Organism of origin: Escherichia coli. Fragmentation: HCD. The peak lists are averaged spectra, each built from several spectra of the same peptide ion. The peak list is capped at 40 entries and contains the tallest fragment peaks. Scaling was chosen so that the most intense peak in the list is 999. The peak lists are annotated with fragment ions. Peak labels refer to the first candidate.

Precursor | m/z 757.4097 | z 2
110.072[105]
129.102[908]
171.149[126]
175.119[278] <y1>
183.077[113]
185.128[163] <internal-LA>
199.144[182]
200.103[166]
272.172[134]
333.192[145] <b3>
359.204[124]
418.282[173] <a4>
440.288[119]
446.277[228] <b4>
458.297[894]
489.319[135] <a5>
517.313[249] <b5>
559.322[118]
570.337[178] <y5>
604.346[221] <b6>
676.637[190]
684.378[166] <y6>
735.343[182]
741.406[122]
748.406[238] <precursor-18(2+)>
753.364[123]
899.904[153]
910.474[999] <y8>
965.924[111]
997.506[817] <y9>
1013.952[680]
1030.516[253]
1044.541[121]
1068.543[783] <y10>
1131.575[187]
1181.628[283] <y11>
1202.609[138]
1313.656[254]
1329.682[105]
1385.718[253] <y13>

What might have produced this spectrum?
KGFLASPENPQGIR [0.99]

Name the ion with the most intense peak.
Peak at m/z 910.474, assigned y8: the last 8 residues (PENPQGIR), charge 1+.